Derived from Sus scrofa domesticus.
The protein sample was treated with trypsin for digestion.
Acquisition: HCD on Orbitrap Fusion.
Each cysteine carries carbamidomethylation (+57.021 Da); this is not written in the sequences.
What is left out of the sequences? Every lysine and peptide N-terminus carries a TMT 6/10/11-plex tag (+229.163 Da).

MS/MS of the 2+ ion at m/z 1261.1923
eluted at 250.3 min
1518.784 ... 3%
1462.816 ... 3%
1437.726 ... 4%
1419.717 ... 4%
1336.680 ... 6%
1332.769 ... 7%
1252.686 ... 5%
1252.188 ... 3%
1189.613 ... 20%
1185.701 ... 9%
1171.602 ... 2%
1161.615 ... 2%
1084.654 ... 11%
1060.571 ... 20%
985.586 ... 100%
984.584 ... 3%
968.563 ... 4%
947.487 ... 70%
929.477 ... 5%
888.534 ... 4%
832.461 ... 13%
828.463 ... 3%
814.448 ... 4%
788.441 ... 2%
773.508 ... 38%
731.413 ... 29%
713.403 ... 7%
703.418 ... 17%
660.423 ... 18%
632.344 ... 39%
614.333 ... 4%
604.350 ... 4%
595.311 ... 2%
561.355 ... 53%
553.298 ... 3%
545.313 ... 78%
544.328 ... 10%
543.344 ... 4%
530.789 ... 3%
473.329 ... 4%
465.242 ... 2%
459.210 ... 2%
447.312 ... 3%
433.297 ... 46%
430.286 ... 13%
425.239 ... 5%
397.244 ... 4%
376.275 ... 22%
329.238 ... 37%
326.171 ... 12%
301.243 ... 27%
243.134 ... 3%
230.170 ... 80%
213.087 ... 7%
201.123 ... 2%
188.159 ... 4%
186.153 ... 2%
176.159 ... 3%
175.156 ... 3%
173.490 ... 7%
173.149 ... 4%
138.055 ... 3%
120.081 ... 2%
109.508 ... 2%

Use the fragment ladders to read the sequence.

Charge 2+ and m/z 1261.1923 put the neutral mass of the precursor at 2520.370 Da.

Starting from water plus a proton (19.018), the y series reads from the C-terminus:
y1 376.275: +357.257 = K(+229.16)
y2 433.297: +57.022 = G
y3 561.355: +128.058 = Q
y4 660.423: +99.068 = V
y5 773.508: +113.085 = L/I
y6 888.534: +115.026 = D
y7 985.586: +97.052 = P
y8 1084.654: +99.068 = V
y9 1185.701: +101.047 = T
y10 1332.769: +147.068 = F
Last y ion to whole peptide (MH+): 1188.61 = a gap, not read here

Start at 1.007 (a proton) and follow the b series from the N-terminus:
b1 329.238: +328.231 = V with the terminal +229.16
b2 430.286: +101.048 = T
b3 545.313: +115.027 = D
b4 632.344: +87.031 = S
b5 731.413: +99.069 = V
b6 832.461: +101.048 = T
b7 947.487: +115.026 = D
b8 1060.571: +113.084 = L/I
b9 1189.613: +129.042 = E
b10 1336.680: +147.067 = F
b11 1437.726: +101.046 = T

The matching sequence is VTDSVTDLEFTVPDLVQGK, which has a calculated mass of 2520.373 Da. The mass differences alone cannot distinguish L from I.

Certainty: 99%
Fragment annotation: y1 = 376.275, y2 = 433.297, y3 = 561.355, y4 = 660.423, y5 = 773.508, y6 = 888.534, y7 = 985.586, y8 = 1084.654, y9 = 1185.701, y10 = 1332.769, b1 = 329.238, b2 = 430.286, b3 = 545.313, b4 = 632.344, b5 = 731.413, b6 = 832.461, b7 = 947.487, b8 = 1060.571, b9 = 1189.613, b10 = 1336.680, b11 = 1437.726, y3-H2O = 543.344, y3-NH3 = 544.328, y7-NH3 = 968.563, b4-H2O = 614.333, b5-H2O = 713.403, b6-H2O = 814.448, b7-H2O = 929.477, b9-H2O = 1171.602, b11-H2O = 1419.717, b12-H2O = 1518.784, a1 = 301.243, a4 = 604.350, a5 = 703.418, a9 = 1161.615, parent-H2O++ = 1252.188, parent-NH3++ = 1252.686, internal VT = 201.123, internal PD = 213.087, internal LE = 243.134, internal PDL = 326.171, internal VPDL = 425.239, internal TDLE = 459.210, internal PDLVQ = 553.298, immonium F = 120.081, intact tag = 230.170